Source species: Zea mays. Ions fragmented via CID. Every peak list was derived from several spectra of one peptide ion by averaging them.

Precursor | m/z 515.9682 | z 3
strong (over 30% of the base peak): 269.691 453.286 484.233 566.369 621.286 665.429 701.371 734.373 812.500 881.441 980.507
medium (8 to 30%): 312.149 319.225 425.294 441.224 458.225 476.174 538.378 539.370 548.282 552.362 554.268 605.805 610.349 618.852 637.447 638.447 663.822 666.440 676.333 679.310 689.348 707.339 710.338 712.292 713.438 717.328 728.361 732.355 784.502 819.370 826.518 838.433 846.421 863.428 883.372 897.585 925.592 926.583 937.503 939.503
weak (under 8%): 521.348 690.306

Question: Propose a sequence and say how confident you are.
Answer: RKPAIVFLHSSYK
Confidence: 99%

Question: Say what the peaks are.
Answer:
425.294 → a4
441.224 → y7 2+
453.286 → b4
484.233 → y4
538.378 → a5
566.369 → b5
610.349 → b11-NH3 2+
618.852 → b11 2+
621.286 → y5
637.447 → a6
665.429 → b6
666.440 → b6 iso1
734.373 → y6
784.502 → a7
812.500 → b7
863.428 → y7-H2O
881.441 → y7
897.585 → a8
925.592 → b8
926.583 → b8 iso1
980.507 → y8

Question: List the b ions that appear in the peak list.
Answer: b4, b5, b6, b7, b8 and b11.

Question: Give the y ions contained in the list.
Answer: y4, y5, y6, y7 and y8.

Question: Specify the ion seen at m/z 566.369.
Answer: Peak at m/z 566.369, assigned b5: the first 5 residues (RKPAI), charge 1+.